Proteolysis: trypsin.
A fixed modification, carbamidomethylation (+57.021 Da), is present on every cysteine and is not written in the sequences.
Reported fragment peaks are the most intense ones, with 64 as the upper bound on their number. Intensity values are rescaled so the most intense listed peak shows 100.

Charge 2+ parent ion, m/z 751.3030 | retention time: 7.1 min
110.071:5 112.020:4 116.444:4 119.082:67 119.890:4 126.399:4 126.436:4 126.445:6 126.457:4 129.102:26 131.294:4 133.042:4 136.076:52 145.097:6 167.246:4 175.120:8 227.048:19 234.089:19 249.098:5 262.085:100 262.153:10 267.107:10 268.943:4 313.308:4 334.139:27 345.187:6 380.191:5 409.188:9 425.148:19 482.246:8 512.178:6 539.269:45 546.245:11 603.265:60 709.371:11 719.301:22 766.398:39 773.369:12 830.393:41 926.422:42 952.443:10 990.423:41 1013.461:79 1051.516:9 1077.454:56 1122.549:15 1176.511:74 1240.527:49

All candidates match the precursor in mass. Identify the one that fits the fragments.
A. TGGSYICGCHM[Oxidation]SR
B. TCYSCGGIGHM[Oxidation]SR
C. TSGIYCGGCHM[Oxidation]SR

Candidate B.

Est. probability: 99%
What each peak is: b2 = 262.085 | y10-CH4SO = 1013.461 | y5 = 603.265 | y10 = 1077.454 | imm. Y = 136.076 | y11 = 1240.527 | y5-CH4SO = 539.269 | y9-CH4SO = 926.422 | y8 = 830.393 | y9 = 990.423 | y8-CH4SO = 766.398 | parent-CH4SO++ = 719.301 | a2 = 234.089 | b3 = 425.148 | y7 = 773.369 | y7-CH4SO = 709.371 | y4 = 546.245 | y2 = 262.153 | y3 = 409.188 | y4-CH4SO = 482.246 | y1 = 175.120 | b4 = 512.178 | y3-CH4SO = 345.187 | imm. H = 110.071 | imm. C(cam) = 133.042
Likely also present: EHIAVYGEGNEKR/2 at m/z 751.37, with b2 = 267.107 | b3 = 380.191 | y8 = 952.443 | y9 = 1051.516 | y10 = 1122.549